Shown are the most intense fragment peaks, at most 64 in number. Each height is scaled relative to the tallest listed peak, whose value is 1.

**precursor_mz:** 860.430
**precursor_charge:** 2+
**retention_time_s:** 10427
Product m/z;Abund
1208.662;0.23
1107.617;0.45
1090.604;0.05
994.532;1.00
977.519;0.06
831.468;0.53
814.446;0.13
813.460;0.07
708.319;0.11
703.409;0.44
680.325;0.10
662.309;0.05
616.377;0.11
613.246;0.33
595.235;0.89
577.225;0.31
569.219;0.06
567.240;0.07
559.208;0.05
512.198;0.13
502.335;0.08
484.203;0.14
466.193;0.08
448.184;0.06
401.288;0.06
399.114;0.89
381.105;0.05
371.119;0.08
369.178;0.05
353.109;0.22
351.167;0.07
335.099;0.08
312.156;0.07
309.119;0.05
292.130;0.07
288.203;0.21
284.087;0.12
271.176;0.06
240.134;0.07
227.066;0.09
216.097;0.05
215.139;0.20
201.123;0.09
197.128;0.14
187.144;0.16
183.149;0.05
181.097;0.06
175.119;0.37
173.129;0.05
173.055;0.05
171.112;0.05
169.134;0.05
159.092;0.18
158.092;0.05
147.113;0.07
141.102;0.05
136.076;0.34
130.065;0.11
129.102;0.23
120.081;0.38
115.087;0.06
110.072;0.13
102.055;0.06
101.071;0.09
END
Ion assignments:
  101.07 Imm-Q
  136.08 Imm-Y
  158.09 y_1-NH3
  173.06 int. DG
  175.12 y_1
  187.14 int. LT-CO
  197.13 int. LT-H2O
  215.14 int. LT
  216.10 int. QS
  227.07 b_2
  271.18 y_2-NH3
  284.09 b_3
  288.20 y_2
  292.13 int. YQ
  371.12 a_4
  381.11 b_4-H2O
  399.11 b_4
  401.29 y_3
  484.20 a_5
  502.34 y_4
  512.20 b_5
  595.24 b_6-H2O
  613.25 b_6
  616.38 y_5
  703.41 y_6
  708.32 b_7-H2O
  813.46 y_7-H2O
  814.45 y_7-NH3
  831.47 y_7
  994.53 y_8
  1107.62 y_9
  1208.66 y_10
Sequence: [Gln->pyro-Glu]-QDGDLTLYQSNTILR [99%]
Mods: cyclisation to pyroglutamate on the N-terminus
Theoretical neutral mass: 1718.8475 Da
From protein: Glutathione S-transferase P (GSTP1, P09211)
Organism: Homo sapiens
Precursor neutral mass: 1718.845 Da

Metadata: Sampled organism(s): Homo sapiens. Recorded for this sample: material: peripheral blood mononuclear cells; treatment: inflammatory stimulation plus dexamethasone; extract: cytoplasmic proteins. The spectra were recorded with HCD fragmentation.